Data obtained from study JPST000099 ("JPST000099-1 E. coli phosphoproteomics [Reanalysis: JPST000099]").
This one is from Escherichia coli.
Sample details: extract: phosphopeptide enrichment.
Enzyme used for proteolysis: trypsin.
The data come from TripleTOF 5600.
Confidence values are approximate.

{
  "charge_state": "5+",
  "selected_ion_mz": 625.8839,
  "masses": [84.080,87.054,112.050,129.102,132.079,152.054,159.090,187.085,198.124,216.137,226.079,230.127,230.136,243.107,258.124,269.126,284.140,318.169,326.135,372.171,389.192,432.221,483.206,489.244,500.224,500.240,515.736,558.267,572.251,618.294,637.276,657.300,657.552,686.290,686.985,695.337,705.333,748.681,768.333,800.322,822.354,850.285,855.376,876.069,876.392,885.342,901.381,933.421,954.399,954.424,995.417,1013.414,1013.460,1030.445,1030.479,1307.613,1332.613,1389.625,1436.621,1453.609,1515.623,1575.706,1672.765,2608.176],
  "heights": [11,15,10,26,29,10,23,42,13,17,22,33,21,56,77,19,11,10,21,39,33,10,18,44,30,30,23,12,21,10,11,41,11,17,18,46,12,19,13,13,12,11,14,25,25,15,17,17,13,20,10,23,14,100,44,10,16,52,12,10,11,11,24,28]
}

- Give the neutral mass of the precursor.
  Using (m/z − 1.00728) × 5, the mass is 3124.383 Da.

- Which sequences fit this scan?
  1) AWNQPGNNGQDRDPWGSSKPGGNSEGNGNK, probability 0.99

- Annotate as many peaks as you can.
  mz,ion
432.221,y4
489.244,y5
618.294,y6
876.392,y9
1030.445,y11
515.736,y11++
1332.613,y14
1389.625,y15
1575.706,y16
1672.765,y17
558.267,y17+++
686.985,y20+++
748.681,y22+++
876.069,y26+++
258.124,b2
372.171,b3
500.224,b4
768.333,b7
1453.609,b13
129.102,y1-H2O
1013.414,y11-NH3
2608.176,y26-H2O
483.206,b4-NH3
637.276,b6-NH3
1436.621,b13-NH3
230.127,a2
198.124,int SK-H2O
216.137,int SK
269.126,int PGN
284.140,int PW
84.080,Imm-K-NH3
87.054,Imm-N
159.090,Imm-W

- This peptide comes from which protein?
  Protein HflK (hflK, P0ABC8), residues 2 to 31.

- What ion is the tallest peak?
  The m/z 1030.445 peak is y11, meaning the last 11 residues (PGGNSEGNGNK), charge 1+.